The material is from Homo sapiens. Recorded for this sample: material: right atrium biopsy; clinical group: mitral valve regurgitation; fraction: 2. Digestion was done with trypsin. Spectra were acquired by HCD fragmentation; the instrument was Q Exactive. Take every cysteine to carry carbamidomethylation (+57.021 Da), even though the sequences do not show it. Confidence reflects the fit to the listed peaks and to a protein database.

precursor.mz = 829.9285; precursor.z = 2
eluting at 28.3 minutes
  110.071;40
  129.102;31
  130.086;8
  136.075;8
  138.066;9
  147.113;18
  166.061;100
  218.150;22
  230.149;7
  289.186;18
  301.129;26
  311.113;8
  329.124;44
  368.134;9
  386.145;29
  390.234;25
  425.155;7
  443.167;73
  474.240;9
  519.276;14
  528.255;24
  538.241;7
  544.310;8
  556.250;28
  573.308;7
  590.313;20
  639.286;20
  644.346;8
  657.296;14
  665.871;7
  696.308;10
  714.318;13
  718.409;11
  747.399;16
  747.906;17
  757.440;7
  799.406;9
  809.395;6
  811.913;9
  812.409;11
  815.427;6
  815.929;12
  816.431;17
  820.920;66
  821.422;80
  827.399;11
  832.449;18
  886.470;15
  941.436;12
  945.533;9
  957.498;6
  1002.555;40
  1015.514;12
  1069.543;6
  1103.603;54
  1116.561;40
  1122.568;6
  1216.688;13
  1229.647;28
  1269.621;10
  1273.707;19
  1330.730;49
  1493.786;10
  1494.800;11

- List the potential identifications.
  [Formyl]-HYGGLTGLNKAETAAK [90%]

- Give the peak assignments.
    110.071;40 [Imm-H]
  129.102;31 [y1-H2O]
  130.086;8 [y1-NH3]
  136.075;8 [Imm-Y]
  138.066;9 [a1]
  147.113;18 [y1]
  166.061;100 [b1]
  218.150;22 [y2]
  230.149;7 [unassigned]
  289.186;18 [y3]
  301.129;26 [a2]
  311.113;8 [b2-H2O]
  329.124;44 [b2]
  368.134;9 [b3-H2O]
  386.145;29 [b3]
  390.234;25 [y4]
  425.155;7 [b4-H2O]
  443.167;73 [b4]
  474.240;9 [unassigned]
  519.276;14 [y5]
  528.255;24 [a5]
  538.241;7 [b5-H2O]
  544.310;8 [unassigned]
  556.250;28 [b5]
  573.308;7 [unassigned]
  590.313;20 [y6]
  639.286;20 [b6-H2O]
  644.346;8 [unassigned]
  657.296;14 [b6]
  665.871;7 [y14++]
  696.308;10 [b7-H2O]
  714.318;13 [b7]
  718.409;11 [y7]
  747.399;16 [y15++]
  747.906;17 [y15++ isotope]
  757.440;7 [unassigned]
  799.406;9 [a8]
  809.395;6 [b8-H2O]
  811.913;9 [unassigned]
  812.409;11 [unassigned]
  815.427;6 [y8-NH3]
  815.929;12 [unassigned]
  816.431;17 [unassigned]
  820.920;66 [prec-H2O++]
  821.422;80 [prec-H2O++ isotope]
  827.399;11 [b8]
  832.449;18 [y8]
  886.470;15 [unassigned]
  941.436;12 [unassigned]
  945.533;9 [y9]
  957.498;6 [unassigned]
  1002.555;40 [y10]
  1015.514;12 [unassigned]
  1069.543;6 [b10]
  1103.603;54 [y11]
  1116.561;40 [unassigned]
  1122.568;6 [b11-H2O]
  1216.688;13 [y12]
  1229.647;28 [unassigned]
  1269.621;10 [b12]
  1273.707;19 [y13]
  1330.730;49 [y14]
  1493.786;10 [y15]
  1494.800;11 [y15 isotope]

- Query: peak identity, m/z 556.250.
  m/z 556.250 is b5: the first 5 residues (HYGGL), charge 1+.

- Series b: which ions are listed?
  b1, b2, b3, b4, b5, b6, b7, b8, b10 and b12.

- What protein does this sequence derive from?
  Phosphoglycerate mutase 2 (PGAM2, P15259), residues 91 to 106; number of other genes with the same peptide: 2.